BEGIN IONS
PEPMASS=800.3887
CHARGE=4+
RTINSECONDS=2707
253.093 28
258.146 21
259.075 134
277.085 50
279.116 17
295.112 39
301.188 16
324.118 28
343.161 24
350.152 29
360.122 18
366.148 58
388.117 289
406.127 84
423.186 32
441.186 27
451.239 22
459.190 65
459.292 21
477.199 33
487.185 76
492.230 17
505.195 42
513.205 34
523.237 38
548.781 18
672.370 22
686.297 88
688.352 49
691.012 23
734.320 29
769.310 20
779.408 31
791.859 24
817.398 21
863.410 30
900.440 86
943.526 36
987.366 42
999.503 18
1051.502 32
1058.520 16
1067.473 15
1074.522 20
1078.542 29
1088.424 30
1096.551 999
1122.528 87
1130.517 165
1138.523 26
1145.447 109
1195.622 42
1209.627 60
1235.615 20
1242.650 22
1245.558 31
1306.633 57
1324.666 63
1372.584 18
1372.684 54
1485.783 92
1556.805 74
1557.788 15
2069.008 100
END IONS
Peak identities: 492.230 -> y4 | 688.352 -> y6 +PV | 817.398 -> y7 +E | 1130.517 -> y10 +PTD | 1245.558 -> y11 +D | 672.370 -> b6 | 943.526 -> b9 +ALS | 1209.627 -> b11 +HE | 1372.684 -> b12 +Y | 1485.783 -> b13 +L | 1556.805 -> b14 +A | 2069.008 -> b18 | 258.146 -> y2-H2O | 900.440 -> b16-NH3++ | 1074.522 -> b19-H2O++
Suggested sequence: RITATEALSHEYLAPYHDPTDEPVSEEK (fairly high, 90%)
PTMs: none
Calculated monoisotopic mass: 3197.5153 Da
Precursor error: +3.2 ppm
Intensity explained: 21%
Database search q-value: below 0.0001
Probably mixed in: EM[+15.9949]EVPVTIYSSDSK [z=2] - 277.085 -> b2 | 406.127 -> b3 | 505.195 -> b4 | 523.237 -> y5 | 686.297 -> y6 | 999.503 -> y9 | 1096.551 -> y10 | 1195.622 -> y11 | 1324.666 -> y12

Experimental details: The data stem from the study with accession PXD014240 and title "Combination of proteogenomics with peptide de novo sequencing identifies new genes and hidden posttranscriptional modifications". The sample under study is from Sordaria macrospora. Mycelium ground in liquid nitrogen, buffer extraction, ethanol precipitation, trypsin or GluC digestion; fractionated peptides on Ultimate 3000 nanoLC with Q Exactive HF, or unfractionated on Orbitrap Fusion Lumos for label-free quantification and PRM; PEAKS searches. Proteins were proteolysed with trypsin.